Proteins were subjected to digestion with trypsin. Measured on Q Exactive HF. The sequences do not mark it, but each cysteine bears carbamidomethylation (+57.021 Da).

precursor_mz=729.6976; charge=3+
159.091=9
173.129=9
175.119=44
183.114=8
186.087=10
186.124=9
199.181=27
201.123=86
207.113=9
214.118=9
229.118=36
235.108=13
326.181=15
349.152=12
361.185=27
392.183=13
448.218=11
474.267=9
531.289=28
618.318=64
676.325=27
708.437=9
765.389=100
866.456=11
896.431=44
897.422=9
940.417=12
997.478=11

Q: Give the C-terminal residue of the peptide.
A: R, that is, arginine.

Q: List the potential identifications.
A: DLYANVVLSGGTTMFSGIADR
Match probability: 99%

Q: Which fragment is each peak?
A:
mz,ion
175.119,y1
361.185,y3
474.267,y4
531.289,y5
618.318,y6
765.389,y7
896.431,y8
997.478,y9
229.118,b2
392.183,b3
676.325,b6
201.123,a2
186.087,AN internal
186.124,NV-CO internal
207.113,YA-CO internal
214.118,NV internal
235.108,YA internal
349.152,YAN internal
448.218,YANV internal

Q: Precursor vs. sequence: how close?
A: The calculated m/z comes out at 729.6965, for an error of +1.5 ppm.

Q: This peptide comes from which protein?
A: Actin (DPMN_090958, A0A9D4QYS5), residues 293 to 313.

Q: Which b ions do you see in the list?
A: b2, b3 and b6.